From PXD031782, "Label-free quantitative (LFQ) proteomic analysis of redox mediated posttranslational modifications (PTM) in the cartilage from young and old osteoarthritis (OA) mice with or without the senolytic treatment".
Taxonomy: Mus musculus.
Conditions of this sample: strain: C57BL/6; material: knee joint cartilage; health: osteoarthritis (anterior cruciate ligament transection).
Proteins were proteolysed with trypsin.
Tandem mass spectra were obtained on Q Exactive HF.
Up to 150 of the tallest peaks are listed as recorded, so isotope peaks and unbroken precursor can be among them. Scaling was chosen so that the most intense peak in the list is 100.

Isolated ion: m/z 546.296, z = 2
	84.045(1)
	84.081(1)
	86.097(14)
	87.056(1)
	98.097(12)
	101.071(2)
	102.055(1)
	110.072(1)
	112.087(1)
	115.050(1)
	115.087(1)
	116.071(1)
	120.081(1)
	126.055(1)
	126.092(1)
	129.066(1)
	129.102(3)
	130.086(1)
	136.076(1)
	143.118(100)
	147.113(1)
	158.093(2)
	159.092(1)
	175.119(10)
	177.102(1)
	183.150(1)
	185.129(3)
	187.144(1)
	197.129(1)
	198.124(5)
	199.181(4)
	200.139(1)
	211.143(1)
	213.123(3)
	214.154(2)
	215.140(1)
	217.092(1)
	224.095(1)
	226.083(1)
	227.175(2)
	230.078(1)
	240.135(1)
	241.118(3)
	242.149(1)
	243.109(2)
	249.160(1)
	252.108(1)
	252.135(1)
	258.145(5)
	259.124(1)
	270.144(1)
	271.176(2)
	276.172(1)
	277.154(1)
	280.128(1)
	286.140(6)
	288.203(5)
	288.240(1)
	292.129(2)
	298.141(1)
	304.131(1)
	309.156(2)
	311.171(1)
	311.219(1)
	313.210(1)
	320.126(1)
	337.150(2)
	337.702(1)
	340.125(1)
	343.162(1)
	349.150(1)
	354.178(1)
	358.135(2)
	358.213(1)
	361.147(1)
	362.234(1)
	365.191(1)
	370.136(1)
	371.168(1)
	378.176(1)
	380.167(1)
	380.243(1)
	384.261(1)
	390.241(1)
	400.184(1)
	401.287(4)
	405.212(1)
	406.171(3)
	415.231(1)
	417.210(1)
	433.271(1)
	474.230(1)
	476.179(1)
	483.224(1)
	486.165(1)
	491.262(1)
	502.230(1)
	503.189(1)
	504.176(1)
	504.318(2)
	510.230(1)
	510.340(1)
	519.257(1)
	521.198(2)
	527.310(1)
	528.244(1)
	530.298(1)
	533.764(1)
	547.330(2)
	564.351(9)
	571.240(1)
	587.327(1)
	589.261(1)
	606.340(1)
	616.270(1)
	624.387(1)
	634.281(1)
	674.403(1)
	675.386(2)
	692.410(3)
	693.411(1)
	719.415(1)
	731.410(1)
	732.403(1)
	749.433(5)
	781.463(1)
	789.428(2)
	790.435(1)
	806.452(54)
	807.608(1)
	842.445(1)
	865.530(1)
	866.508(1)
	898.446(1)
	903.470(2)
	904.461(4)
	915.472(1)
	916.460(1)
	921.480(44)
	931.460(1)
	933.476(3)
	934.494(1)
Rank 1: [+57.0215]-IDGGQYILR 80%
Neutral mass: 1090.577 Da
Peaks accounted for: y1 175.119; y2 288.203; y3 401.287; y4 564.351; y5 692.410; y6 749.433; y7 806.452; y8 921.480; b2 286.140; b3 343.162; b4 400.184; b5 528.244; y1-NH3 158.093; y2-NH3 271.176; y3-NH3 384.261; y5-NH3 675.386; y6-NH3 732.403; y7-NH3 789.428; y8-H2O 903.470; y8-NH3 904.461; b5-H2O 510.230; a1 143.118; a2 258.145; internal-GG-CO 87.056; internal-GG 115.050; internal-IL-CO 199.181; internal-IL 227.175; internal-DGG 230.078; internal-GGQ 243.109; internal-YI-CO 249.160; internal-YI 277.154; internal-QY 292.129; internal-GQY 349.150; internal-DGGQ 358.135; internal-YIL 390.241; internal-QYI 405.212; internal-GGQY 406.171; immonium Q-NH3 84.045; immonium L/I 86.097; immonium Q 101.071; immonium R-NH3 112.087; immonium Y 136.076; y5 isotope 693.411; y7-NH3 isotope 790.435